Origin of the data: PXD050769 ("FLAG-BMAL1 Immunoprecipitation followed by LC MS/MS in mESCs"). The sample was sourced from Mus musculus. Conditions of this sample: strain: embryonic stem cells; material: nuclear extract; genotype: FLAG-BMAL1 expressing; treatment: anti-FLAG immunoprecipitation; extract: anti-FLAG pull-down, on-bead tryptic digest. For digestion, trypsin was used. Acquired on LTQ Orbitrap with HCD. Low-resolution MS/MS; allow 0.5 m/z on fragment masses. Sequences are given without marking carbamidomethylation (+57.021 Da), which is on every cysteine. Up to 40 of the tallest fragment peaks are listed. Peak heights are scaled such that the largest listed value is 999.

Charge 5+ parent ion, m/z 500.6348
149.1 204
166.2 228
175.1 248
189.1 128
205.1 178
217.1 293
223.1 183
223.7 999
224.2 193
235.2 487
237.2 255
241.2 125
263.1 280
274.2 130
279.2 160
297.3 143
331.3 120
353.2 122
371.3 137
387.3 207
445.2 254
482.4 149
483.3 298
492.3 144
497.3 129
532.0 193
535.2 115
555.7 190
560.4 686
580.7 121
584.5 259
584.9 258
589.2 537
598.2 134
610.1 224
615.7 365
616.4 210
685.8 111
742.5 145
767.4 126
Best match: FDTYKPHQEYFPGRGDDDRR, fairly confident
Formula: C110H155N33O35
Calculated mass: 2498.1363 Da
Protein: BCLAF1 and THRAP3 family member 3 (Bclaf3, A2AG58)
Organism: Mus musculus
Measured neutral mass: 2498.138 Da
Peaks accounted for:
m/z 175.1: y1
m/z 331.3: y2
m/z 166.2: y2(2+)
m/z 223.7: y3(2+)
m/z 615.7: y15(3+)
m/z 263.1: b2
m/z 235.2: a2
m/z 445.2: b7(2+) or y7(2+)
m/z 497.3: p-18(5+)